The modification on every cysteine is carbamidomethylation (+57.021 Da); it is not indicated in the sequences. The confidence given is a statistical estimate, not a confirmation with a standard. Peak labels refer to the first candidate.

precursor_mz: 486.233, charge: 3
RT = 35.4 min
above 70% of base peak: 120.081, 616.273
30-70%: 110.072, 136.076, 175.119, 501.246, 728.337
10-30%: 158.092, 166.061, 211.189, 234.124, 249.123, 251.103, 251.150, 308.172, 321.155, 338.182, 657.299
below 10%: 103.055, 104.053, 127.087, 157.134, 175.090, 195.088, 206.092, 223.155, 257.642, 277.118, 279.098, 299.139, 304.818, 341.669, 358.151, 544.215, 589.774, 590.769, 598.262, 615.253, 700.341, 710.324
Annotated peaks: 175.119 y1 | 338.182 y2 | 501.246 y3 | 616.273 y4 | 251.150 b2 | 308.172 b3 | 657.299 b6 | 728.337 b7 | 158.092 y1-NH3 | 321.155 y2-NH3 | 598.262 y4-H2O | 710.324 b7-H2O | 223.155 a2 | 700.341 a7 | 195.088 int HG | 251.103 int DY-CO | 279.098 int DY | 358.151 int HGY | 110.072 imm H | 136.076 imm Y
Candidates, best first:
1. IHGYADAIDYYR: 0.99
PTMs: none
Formula: C67H93N17O20
Theoretical neutral mass: 1455.6783 Da
Backbone bonds with an ion: 8 of 11
Protein's organism: Escherichia coli
Neutral mass: 1455.677 Da
Order not shown by the fragments: I1-H2, Y4-D6

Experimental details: Organism(s): Escherichia coli. Cleavage enzyme: trypsin. Recorded on Q Exactive.